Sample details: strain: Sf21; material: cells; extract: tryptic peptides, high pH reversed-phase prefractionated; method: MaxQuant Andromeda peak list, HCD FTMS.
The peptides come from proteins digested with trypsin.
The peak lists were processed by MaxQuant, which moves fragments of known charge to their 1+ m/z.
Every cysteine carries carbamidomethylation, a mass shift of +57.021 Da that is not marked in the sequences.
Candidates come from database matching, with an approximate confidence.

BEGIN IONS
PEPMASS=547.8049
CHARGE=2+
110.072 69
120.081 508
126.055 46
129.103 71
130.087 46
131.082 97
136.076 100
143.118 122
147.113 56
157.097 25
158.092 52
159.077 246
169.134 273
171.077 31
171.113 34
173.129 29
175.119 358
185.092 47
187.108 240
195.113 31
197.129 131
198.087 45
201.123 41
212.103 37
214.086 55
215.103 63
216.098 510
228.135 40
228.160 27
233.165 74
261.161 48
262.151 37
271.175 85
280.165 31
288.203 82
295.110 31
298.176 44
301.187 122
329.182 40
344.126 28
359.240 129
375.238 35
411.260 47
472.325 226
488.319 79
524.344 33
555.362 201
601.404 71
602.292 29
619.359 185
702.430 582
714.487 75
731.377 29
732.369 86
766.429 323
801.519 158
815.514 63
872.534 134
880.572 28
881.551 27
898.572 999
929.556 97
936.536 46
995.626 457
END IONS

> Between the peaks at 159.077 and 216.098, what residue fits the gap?
Peak-to-peak difference 57.021; matches glycine (G), residue mass 57.021.

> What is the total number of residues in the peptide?
The peptide is 10 residues long.

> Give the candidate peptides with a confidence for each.
1. TGGLFM[Oxidation]LAIR, 99%

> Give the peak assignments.
m/z 702.430: y6-64
m/z 216.098: b3
m/z 120.081: imm F
m/z 175.119: y1
m/z 766.429: y6
m/z 159.077: b2
m/z 472.325: y4
m/z 555.362: y5-64
m/z 619.359: y5
m/z 872.534: y8-64
m/z 359.240: y3
m/z 301.187: a4
m/z 131.082: a2
m/z 929.556: y9-64
m/z 271.175: y2-17
m/z 288.203: y2
m/z 815.514: y7-64
m/z 158.092: y1-17
m/z 936.536: y8
m/z 198.087: b3-18
m/z 329.182: b4
m/z 228.135: GGL internal

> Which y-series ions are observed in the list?
y1, y2, y3, y4, y5, y6 and y8.

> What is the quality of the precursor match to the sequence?
The expected m/z is 547.8050, making the error -0.1 ppm.

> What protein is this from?
Terpene synthase isoform X1 (LOC118281562, A0A9R0EC99, Spodoptera frugiperda), residues 177 to 186 (shared; other genes: 2).

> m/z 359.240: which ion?
That peak, m/z 359.240, is y3: the last 3 residues (AIR), charge 1+.